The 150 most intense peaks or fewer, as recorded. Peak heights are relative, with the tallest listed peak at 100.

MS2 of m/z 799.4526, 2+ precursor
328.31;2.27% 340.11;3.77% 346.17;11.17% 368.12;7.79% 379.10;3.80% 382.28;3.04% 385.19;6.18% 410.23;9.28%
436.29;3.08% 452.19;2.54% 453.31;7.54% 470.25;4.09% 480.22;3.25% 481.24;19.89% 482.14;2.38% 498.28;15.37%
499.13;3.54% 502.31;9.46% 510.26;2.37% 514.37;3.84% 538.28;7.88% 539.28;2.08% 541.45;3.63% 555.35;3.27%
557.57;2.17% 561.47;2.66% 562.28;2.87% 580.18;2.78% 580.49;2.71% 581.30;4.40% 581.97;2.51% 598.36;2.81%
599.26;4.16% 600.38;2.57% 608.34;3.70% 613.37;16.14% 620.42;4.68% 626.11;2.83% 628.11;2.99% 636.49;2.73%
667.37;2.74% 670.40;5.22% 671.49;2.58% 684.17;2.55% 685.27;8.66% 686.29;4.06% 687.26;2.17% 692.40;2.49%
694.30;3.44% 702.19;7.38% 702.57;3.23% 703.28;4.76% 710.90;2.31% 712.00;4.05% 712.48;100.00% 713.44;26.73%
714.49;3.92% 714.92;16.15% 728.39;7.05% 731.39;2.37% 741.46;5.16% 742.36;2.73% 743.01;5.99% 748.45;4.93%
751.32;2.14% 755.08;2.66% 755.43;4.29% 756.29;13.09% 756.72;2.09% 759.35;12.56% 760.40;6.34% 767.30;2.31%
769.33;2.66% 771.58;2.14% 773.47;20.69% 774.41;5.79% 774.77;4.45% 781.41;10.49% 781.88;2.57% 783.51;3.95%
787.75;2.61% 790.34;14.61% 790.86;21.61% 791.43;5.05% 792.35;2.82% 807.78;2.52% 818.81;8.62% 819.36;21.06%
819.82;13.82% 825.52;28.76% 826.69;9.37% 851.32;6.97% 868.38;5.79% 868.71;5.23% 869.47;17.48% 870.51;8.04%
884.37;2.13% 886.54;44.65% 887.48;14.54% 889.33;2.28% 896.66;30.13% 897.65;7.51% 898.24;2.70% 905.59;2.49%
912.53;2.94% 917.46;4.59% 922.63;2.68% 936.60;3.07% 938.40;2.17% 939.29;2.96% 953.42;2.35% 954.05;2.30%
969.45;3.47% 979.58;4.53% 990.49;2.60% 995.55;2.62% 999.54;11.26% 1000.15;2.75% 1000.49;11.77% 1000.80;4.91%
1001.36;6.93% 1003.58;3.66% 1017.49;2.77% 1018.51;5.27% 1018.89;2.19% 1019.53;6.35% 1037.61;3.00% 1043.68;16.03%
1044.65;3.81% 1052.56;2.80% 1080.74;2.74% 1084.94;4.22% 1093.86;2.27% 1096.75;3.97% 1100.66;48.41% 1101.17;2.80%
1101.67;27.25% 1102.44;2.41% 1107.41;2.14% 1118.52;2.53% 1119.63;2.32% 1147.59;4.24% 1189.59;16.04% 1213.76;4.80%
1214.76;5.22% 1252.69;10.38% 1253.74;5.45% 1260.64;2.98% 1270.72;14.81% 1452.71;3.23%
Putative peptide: ANAAGIGFAIPIGVAQK (confidence 99%)
PTMs: none
Formula: C73H120N20O20
Monoisotopic mass: 1596.8988 Da
Precursor mass error: -5.1 ppm
Cleavages seen: 9 of 16
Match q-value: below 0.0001
Species: Prymnesium parvum
Measured neutral mass: 1596.891 Da
Order taken from the database: A1-A4, P11-I12, G13-V14, A15-K17
Peak annotations: y7 = 712.48, y11 = 1100.66, b10 = 886.54, y9 = 896.66, y8 = 825.52, y7 13C = 713.44, b9 = 773.47, b6-NH3 = 481.24, b10-NH3 = 869.47, y10 = 1043.68, b6 = 498.28, y13 = 1270.72, parent-H2O²⁺ = 790.34, b10 13C = 887.48, y3 = 346.17, b14 = 1252.69, y5 = 502.31, y8 13C = 826.69, b8-NH3 = 685.27, b10-NH3 13C = 870.51, b7-NH3 = 538.28, b5-NH3 = 368.12, y9 13C = 897.65, b5 = 385.19, b9 13C = 774.41, y12 = 1213.76, b9-H2O = 755.43, b8-NH3 13C = 686.29, b12 = 1096.75, y10 13C = 1044.65, b6 13C = 499.13, b7 = 555.35, b6-H2O = 480.22, b6-NH3 13C = 482.14, b7-NH3 13C = 539.28

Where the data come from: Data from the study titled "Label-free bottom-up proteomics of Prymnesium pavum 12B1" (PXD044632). Sample from Prymnesium parvum. Experimental condition: strain: 12B1; material: lyophilized cell pellet; extract: tryptic peptides (urea/SDS lysate). Proteins were digested with trypsin. Recorded with CID fragmentation (instrument: Orbitrap Fusion). MS2 resolution: low (0.5 m/z tolerance).